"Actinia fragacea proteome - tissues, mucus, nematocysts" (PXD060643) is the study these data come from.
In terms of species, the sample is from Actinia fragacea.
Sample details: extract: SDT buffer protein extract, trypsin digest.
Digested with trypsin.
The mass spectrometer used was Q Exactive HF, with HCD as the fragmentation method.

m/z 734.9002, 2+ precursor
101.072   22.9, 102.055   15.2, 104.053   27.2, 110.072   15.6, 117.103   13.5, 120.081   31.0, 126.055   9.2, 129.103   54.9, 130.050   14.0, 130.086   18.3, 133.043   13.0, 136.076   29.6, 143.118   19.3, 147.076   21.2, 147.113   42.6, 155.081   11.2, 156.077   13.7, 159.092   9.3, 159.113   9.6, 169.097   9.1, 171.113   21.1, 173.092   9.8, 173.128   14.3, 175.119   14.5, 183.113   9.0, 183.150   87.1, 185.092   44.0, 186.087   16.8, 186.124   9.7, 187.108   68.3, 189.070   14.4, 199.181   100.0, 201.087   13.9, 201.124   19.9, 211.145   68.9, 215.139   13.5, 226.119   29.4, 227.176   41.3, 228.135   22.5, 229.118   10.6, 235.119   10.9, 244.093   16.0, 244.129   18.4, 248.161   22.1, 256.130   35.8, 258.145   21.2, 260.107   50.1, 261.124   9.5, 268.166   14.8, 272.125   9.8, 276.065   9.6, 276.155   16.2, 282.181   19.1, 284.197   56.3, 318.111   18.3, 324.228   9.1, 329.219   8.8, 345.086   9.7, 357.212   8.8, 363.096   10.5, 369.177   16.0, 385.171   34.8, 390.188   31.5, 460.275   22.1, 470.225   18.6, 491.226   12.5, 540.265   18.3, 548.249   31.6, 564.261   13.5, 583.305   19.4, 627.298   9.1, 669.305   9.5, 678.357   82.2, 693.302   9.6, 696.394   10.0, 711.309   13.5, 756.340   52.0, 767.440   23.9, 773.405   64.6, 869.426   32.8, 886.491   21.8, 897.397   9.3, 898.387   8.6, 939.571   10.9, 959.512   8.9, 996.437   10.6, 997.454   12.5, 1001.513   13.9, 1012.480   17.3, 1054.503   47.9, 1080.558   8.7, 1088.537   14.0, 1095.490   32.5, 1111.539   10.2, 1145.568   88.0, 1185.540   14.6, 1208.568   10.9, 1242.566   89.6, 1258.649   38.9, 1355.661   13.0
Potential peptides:
  IPLGSDLPTDAIEK | 99%
Elemental formula: C65H109N15O23; Monoisotopic mass: 1467.7821 Da; Precursor error: +2.6 ppm; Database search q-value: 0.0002; Protein match: Uncharacterized protein LOC116299562 (LOC116299562, A0A6P8IA97); Residues the ladder does not order: P8-D10
Fragment ions: 102.055 (immonium E); 129.103 (y1-H2O); 130.086 (y1-NH3); 147.113 (y1); 183.150 (a2); 211.145 (b2); 258.145 (y2-H2O); 268.166 (PLG internal); 276.155 (y2); 324.228 (b3); 385.171 (PTDA internal); 460.275 (y4); 470.225 (PLGSD internal); 583.305 (b6); 627.298 (PTDAIE internal); 678.357 (y13 2+); 696.394 (b7); 773.405 (y7); 886.491 (y8); 1001.513 (y9); 1080.558 (b11); 1088.537 (y10); 1145.568 (y11); 1258.649 (y12)